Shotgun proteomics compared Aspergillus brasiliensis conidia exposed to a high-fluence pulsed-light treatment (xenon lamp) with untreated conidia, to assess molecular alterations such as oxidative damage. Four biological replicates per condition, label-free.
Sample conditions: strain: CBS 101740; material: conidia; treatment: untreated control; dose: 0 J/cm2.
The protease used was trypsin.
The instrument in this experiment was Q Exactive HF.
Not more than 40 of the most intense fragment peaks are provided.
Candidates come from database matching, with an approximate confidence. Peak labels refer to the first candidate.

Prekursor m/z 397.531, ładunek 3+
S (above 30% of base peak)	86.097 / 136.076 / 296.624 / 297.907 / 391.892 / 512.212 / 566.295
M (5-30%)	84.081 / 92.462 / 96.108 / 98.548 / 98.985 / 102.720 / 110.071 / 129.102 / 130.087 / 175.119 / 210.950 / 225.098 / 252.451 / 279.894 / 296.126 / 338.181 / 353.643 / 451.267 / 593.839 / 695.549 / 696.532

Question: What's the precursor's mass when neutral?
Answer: By the relation M = (m/z − 1.00728) × 3, M is 1189.571 Da.

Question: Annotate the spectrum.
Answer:
175.119	y1
338.181	y2
451.267	y3
566.295	y4
225.098	b2
512.212	b5
86.097	imm L/I
110.071	imm H
136.076	imm Y

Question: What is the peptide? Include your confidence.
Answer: HSSEAIDLYR
ID confidence: 99%
Alternatives: none

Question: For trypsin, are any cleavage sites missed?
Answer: Zero missed sites.

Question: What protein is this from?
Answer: Nephrocystin 3-like N-terminal domain-containing protein (ASPBRDRAFT_162737, A0A1L9U5M6), residues 1390 to 1399.

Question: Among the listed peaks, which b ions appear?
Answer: b2 and b5.